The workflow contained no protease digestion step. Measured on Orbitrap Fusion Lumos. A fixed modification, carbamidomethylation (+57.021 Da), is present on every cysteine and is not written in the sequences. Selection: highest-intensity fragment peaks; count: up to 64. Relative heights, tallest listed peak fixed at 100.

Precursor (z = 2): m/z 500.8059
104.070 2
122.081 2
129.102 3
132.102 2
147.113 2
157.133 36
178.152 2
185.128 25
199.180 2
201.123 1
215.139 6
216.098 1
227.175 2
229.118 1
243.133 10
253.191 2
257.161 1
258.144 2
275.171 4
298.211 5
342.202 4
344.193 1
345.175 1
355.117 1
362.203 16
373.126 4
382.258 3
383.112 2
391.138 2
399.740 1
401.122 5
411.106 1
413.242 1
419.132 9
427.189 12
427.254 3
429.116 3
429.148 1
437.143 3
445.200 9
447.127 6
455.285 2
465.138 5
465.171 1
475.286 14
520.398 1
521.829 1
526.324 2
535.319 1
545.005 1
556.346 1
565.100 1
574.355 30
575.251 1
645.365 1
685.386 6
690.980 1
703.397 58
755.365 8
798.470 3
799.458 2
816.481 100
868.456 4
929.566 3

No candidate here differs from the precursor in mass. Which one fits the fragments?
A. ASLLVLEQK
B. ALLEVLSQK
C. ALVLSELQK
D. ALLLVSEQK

Candidate B, ALLEVLSQK. b and y ions matched: 3 for A, 12 for B, 5 for C and 7 for D.

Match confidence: 99%
Fragment annotation: 129.10 (y1-H2O) | 147.11 (y1) | 157.13 (a2) | 185.13 (b2) | 199.18 (internal LL-CO) | 201.12 (internal LS) | 215.14 (internal LE-CO) | 216.10 (internal SQ) | 227.18 (internal LL) | 229.12 (internal EV) | 243.13 (internal LE) | 257.16 (y2-H2O) | 258.14 (y2-NH3) | 275.17 (y2) | 298.21 (b3) | 342.20 (internal LEV) | 344.19 (y3-H2O) | 345.18 (y3-NH3) | 362.20 (y3) | 399.74 (y7-H2O(2+)) | 427.25 (b4) | 455.29 (internal LLEV) | 475.29 (y4) | 526.32 (b5) | 556.35 (y5-H2O) | 574.36 (y5) | 685.39 (y6-H2O) | 703.40 (y6) | 798.47 (y7-H2O) | 799.46 (y7-NH3) | 816.48 (y7) | 929.57 (y8)